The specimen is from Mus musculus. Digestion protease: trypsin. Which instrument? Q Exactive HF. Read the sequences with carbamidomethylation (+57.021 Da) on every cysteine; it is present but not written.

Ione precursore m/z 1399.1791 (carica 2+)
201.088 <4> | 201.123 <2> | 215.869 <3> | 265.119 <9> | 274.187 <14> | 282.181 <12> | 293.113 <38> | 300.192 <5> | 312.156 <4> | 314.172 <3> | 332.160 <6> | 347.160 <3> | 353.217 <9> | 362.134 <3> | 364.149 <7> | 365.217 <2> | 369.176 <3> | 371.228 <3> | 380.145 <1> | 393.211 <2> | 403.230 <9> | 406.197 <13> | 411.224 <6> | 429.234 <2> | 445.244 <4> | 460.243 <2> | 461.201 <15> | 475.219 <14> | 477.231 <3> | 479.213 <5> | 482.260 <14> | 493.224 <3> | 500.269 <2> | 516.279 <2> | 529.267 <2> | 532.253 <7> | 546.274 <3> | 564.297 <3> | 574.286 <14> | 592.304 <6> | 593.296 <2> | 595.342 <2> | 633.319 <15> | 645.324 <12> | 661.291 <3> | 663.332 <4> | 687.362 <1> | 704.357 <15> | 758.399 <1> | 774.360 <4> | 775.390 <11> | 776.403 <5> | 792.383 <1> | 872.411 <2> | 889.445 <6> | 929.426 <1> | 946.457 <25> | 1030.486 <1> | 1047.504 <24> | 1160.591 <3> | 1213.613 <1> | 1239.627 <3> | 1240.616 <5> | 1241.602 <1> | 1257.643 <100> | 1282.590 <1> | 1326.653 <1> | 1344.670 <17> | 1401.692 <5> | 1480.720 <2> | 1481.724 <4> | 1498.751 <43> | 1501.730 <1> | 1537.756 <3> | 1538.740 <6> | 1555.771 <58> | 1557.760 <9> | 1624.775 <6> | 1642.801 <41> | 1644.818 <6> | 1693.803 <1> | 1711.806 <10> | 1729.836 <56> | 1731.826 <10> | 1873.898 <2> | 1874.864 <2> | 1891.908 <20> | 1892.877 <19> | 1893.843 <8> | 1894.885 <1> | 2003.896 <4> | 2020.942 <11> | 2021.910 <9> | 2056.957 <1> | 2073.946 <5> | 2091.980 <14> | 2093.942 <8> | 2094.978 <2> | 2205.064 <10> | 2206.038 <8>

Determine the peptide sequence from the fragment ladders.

The precursor is at m/z 1399.1791, its charge is 2+, and its neutral mass is 2796.344 Da.

Reading from the C-terminal end, the y series starts at water plus a proton (19.018):
y2 274.187: +255.169 = a gap consistent with R + V
y3 403.230: +129.043 = E
y5 633.319: +230.089 = a gap consistent with E + T, or M + V
y6 704.357: +71.038 = A
y7 775.390: +71.033 = A
y8 889.445: +114.055 = N
y9 946.457: +57.012 = G
y10 1047.504: +101.047 = T
y11 1160.591: +113.087 = L/I
y12 1257.643: +97.052 = P
y13 1344.670: +87.027 = S
y14 1401.692: +57.022 = G
y15 1498.751: +97.059 = P
y16 1555.771: +57.020 = G
y17 1642.801: +87.030 = S
y18 1729.836: +87.035 = S
End of the y ladder to MH+: 1067.51 = a gap (residues unknown)

Take a proton (1.007) as the start and read the b series from the N-terminus:
b2 293.113: +292.106 = a gap consistent with E + Y
b3 406.197: +113.084 = L/I
b4 493.224: +87.027 = S
b5 592.304: +99.080 = V

The complement of y 1729.836 lies 476.22 from b 592.304: a gap (residues unknown)

So far the sequence reads [292.106]LSV[476.22]SSGPGSPLTGNAA[230.089]E[255.169], with masses in place of the unread parts. L is written for L/I.

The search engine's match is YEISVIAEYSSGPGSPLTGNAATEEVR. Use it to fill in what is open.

The gap of 292.106 is YE, calculated 292.106.
The gap of 476.22 is IAEY, calculated 476.227.
The gap of 230.089 is TE, calculated 230.090.
The gap of 255.169 is VR, calculated 255.170.
The whole peptide comes to 2796.345 Da, against 2796.344 measured.

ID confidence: 0.95
Interpreted peaks: 274.19 -> y2+, 403.23 -> y3+, 633.32 -> y5+, 704.36 -> y6+, 775.39 -> y7+, 889.45 -> y8+, 946.46 -> y9+, 1047.50 -> y10+, 1160.59 -> y11+, 1257.64 -> y12+, 1344.67 -> y13+, 1401.69 -> y14+, 1498.75 -> y15+, 1555.77 -> y16+, 1642.80 -> y17+, 1729.84 -> y18+, 1892.88 -> y19+, 2206.04 -> y22+, 293.11 -> b2+, 406.20 -> b3+, 493.22 -> b4+, 592.30 -> b5+, 872.41 -> y8-NH3+, 929.43 -> y9-NH3+, 1030.49 -> y10-NH3+, 1239.63 -> y12-H2O+, 1240.62 -> y12-NH3+, 1326.65 -> y13-H2O+, 1481.72 -> y15-NH3+, 1537.76 -> y16-H2O+, 1538.74 -> y16-NH3+, 1624.78 -> y17-H2O+, 1711.81 -> y18-H2O+, 475.22 -> b4-H2O+, 574.29 -> b5-H2O+, 758.40 -> b7-H2O+, 265.12 -> a2+, 201.09 -> internal AE, 201.12 -> internal IS, 282.18 -> internal ISV-H2O, 300.19 -> internal ISV, 314.17 -> internal IAE, 362.13 -> internal EYS-H2O, 364.15 -> internal AEY, 371.23 -> internal SVIA, 380.15 -> internal EYS, 429.23 -> internal EISV, 477.23 -> internal IAEY